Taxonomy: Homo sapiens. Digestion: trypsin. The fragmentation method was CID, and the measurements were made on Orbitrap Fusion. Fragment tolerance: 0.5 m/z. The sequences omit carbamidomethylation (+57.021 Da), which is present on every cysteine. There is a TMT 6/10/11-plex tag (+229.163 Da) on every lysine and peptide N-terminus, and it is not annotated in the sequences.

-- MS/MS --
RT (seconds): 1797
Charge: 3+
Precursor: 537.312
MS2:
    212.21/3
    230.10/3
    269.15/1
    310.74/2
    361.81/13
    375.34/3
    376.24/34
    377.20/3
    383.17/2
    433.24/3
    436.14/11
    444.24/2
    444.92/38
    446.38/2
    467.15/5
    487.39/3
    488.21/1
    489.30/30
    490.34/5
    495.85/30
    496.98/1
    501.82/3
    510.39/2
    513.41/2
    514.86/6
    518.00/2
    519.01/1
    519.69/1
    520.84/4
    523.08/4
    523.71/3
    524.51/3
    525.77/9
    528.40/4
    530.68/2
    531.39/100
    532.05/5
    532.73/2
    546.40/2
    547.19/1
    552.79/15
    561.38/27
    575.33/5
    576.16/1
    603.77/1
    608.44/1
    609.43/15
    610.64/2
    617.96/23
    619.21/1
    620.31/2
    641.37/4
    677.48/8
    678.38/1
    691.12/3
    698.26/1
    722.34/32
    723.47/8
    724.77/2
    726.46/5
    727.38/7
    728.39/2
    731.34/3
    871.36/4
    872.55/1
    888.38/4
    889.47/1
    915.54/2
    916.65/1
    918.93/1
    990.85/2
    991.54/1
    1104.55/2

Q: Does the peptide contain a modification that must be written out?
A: Yes, the peptide carries oxidation on M4.

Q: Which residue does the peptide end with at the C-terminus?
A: Residue: lysine (K).

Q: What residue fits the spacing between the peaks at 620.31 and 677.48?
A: A difference of 57.17 is observed; it matches glycine (G), residue mass 57.02.

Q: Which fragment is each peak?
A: 376.24 [y1 +K]; 489.30 [y2 +L]; 620.31 [y3 +M]; 677.48 [y4 +G]; 888.38 [y6 +PN]; 444.92 [y6^2+]; 641.37 [y9^2+ +FVM(+15.99)]; 575.33 [b3 +VFV]; 722.34 [b4 +M(+15.99)]; 361.81 [b4^2+]; 467.15 [b6^2+ +PN]; 495.85 [b7^2+ +G]; 561.38 [b8^2+ +M]; 617.96 [b9^2+ +L]; 915.54 [b6-18]; 436.14 [y6-17^2+ or y6-18^2+]; 531.39 [p-18^3+]; 377.20 [y1 M+1]; 490.34 [y2 M+1]; 576.16 [b3 M+1]; 678.38 [y4 M+1]; 723.47 [b4 M+1]; 889.47 [y6 M+1]; 916.65 [b6-18 M+1]

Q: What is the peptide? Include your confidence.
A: VFVM(+15.99)PNGMLK
P(correct): 99%

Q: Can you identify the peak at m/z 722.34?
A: The ion observed at m/z 722.34 is b4. It represents the first 4 residues (VFVM), charge 1+.